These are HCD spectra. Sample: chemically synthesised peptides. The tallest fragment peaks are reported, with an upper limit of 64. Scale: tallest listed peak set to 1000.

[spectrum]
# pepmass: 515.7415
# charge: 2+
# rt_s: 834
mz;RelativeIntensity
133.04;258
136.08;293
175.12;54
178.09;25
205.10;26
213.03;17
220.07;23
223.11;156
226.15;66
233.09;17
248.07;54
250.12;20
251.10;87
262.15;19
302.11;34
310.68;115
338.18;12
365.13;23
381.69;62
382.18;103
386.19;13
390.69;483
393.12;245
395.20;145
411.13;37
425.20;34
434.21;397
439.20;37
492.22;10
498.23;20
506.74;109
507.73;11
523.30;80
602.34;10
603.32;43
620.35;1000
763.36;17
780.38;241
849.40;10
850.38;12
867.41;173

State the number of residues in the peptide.
Residues: 8.

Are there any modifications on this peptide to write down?
The answer is yes: carbamidomethylation on C3.

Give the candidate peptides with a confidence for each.
1. YSC(cam)PKGYR (99%)

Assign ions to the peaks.
y1 +R	175.12
y2 +Y	338.18
y3 +G	395.20
y4 +K	523.30
y4++	262.15
y5 +P	620.35
y5++	310.68
y6 +C(cam)	780.38
y6++	390.69
y7 +S	867.41
y7++	434.21
b2 +YS	251.10
b3 +C(cam)	411.13
y5-NH3	603.32
y6-NH3	763.36
y6-NH3++	382.18
y7-H2O	849.40
y7-NH3	850.38
y7-H2O++	425.20
b2-H2O	233.09
b3-H2O	393.12
a2	223.11
parent-H2O++	506.74
int SC(cam)-CO	220.07
int PK	226.15
int SC(cam)	248.07
int C(cam)PK	386.19
Imm-C(cam)	133.04
Imm-Y	136.08